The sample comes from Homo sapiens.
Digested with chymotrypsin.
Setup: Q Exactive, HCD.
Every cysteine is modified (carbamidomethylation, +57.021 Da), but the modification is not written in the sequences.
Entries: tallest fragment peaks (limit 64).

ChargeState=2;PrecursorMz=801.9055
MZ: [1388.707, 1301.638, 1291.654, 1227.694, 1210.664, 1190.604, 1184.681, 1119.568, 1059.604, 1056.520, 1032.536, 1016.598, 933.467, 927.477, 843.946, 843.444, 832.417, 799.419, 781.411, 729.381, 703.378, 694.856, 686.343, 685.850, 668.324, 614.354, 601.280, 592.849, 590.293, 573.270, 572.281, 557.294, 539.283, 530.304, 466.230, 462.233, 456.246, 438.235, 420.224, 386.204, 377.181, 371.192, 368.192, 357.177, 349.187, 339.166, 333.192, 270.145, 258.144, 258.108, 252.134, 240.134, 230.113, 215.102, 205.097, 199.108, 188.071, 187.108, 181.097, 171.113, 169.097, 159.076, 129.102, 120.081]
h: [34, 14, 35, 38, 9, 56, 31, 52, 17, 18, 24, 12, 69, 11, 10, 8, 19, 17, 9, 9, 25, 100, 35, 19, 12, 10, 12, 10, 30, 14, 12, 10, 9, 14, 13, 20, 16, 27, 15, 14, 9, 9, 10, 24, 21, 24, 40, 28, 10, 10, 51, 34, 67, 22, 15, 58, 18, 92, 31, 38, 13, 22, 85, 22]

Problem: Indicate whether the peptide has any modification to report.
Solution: No reportable modification.

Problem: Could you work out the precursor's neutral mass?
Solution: Neutral mass: 1601.796 Da; formula: (m/z − 1.00728) × 2.

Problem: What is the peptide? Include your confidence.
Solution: DVPTASVTEIQEKW
ID confidence: high, 99%

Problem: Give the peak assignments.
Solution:
- y12++, 694.856
- a2, 187.108
- y7, 933.467
- internal QE-CO, 230.113
- internal PT, 199.108
- y10, 1190.604
- y9, 1119.568
- internal PTA-H2O, 252.134
- y2, 333.192
- internal PT-CO, 171.113
- y11, 1291.654
- y12, 1388.707
- internal EK-H2O, 240.134
- internal PT-H2O, 181.097
- y4, 590.293
- internal PTA, 270.145
- y5, 703.378
- y8, 1032.536
- internal PTAS, 357.177
- internal AS, 159.076
- b2, 215.102
- y3, 462.233
- y12-H2O++, 685.850
- y6, 832.417
- internal PTASV, 456.246
- y1, 205.097
- internal QEK, 386.204
- y4-NH3, 573.270
- b5-H2O, 466.230
- y4-H2O, 572.281
- internal EK, 258.144
- internal QE, 258.108
- internal QEK-H2O, 368.192
- internal PTASVT, 557.294
- internal EIQ, 371.192

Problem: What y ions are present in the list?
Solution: y1, y2, y3, y4, y5, y6, y7, y8, y9, y10, y11 and y12.

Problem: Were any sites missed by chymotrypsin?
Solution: Zero.

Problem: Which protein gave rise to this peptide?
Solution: Nucleolar RNA helicase 2 (DDX21, Q9NR30), residues 684 to 697.